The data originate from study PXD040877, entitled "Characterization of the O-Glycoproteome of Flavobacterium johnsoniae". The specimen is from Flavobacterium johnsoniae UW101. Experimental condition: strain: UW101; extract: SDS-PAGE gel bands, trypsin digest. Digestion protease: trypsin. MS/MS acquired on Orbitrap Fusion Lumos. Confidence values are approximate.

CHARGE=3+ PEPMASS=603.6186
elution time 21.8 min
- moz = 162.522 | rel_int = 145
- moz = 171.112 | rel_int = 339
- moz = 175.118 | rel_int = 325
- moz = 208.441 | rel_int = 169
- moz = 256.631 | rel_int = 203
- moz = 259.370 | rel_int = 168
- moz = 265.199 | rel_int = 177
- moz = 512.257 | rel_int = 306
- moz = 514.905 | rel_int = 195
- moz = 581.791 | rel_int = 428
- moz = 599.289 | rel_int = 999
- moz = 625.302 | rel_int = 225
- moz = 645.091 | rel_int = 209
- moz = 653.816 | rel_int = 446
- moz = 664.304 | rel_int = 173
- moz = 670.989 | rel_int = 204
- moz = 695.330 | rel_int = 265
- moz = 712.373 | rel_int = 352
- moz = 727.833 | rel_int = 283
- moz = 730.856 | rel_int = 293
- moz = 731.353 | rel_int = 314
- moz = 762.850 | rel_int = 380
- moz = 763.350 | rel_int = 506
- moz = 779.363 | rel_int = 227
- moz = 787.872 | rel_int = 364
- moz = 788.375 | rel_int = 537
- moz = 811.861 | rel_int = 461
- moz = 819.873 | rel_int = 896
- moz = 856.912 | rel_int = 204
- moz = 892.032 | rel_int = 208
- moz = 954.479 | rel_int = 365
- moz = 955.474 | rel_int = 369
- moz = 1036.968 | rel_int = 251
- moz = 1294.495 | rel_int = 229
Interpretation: GLNAM[Oxidation]GSHANQLSAHER (99%)
Modified residues: oxidation on M5
Calculated mass: 1807.8384 Da
Matched intensity: 65%
Backbone bonds with an ion: 10 of 16
Source protein: Hypothetical lipoprotein (Fjoh_1638, A5FJF5)
Measured neutral mass: 1807.834 Da
Peptide ends: one end was not made by the enzyme
Marked peaks: 599.289 is y5 | 819.873 is y15²⁺ | 788.375 is y15-CH4SO²⁺ M+1 | 763.350 is y14²⁺ M+1 | 653.816 is y12²⁺ | 581.791 is y10²⁺ | 762.850 is y14²⁺ | 954.479 is y8 | 787.872 is y15-CH4SO²⁺ | 712.373 is y6 | 171.112 is b2 | 175.118 is y1 | 731.353 is y14-CH4SO²⁺ M+1 | 512.257 is y4 | 730.856 is y14-CH4SO²⁺ | 625.302 is y11²⁺ | 256.631 is y4²⁺